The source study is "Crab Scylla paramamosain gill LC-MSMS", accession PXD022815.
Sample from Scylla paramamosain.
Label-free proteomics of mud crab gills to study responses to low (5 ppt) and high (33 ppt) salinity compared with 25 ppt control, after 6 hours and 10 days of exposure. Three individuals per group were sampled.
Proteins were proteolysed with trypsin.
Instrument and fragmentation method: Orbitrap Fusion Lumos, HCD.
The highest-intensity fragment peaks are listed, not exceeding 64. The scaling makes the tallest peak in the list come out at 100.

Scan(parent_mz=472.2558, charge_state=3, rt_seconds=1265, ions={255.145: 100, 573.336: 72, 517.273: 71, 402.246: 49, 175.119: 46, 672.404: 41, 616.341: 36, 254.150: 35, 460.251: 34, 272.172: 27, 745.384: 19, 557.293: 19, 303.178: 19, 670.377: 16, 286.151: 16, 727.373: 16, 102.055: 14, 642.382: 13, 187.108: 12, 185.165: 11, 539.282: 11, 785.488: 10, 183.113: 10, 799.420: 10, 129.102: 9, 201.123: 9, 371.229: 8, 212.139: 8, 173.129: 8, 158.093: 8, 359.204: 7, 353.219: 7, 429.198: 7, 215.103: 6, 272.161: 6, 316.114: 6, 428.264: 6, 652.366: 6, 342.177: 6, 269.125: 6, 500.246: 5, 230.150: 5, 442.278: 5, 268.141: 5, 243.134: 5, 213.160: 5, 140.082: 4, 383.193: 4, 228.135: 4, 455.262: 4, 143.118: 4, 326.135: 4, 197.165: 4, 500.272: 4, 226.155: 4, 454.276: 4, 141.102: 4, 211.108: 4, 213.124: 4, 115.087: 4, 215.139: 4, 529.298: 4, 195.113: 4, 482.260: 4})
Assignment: KLEEGIEVDVQR 0.99
Modified residues: none
Elemental formula: C60H103N17O22
Calculated mass: 1413.7464 Da
Mass error: -0.6 ppm
Share of listed intensity explained: 48%
Cleavages seen: 9 of 11
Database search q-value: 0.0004
Order not fixed by the main ion series: K1-E3
Assignments: imm E 102.055, y1-NH3 158.093, y1 175.119, VD-CO internal 187.108, VD internal 215.103, LE-CO internal 215.139, VQ internal 228.135, LE internal 243.134, y2-NH3 286.151, y2 303.178, EEG internal 316.114, b3-H2O 353.219, b3 371.229, y3 402.246, LEEG internal 429.198, b4-H2O 482.260, y4-NH3 500.246, b4 500.272, y4 517.273, a5 529.298, b5-H2O 539.282, b5 557.293, y5 616.341, a6 642.382, b6-H2O 652.366, b6 670.377, y6-H2O 727.373, y6 745.384, b7 799.420
Further peaks fit a co-eluting peptide: GTLVITSPR [z=2] - b3 272.161, y2 272.172, y3 359.204, y4 460.251, y5 573.336, y6 672.404, y7 785.488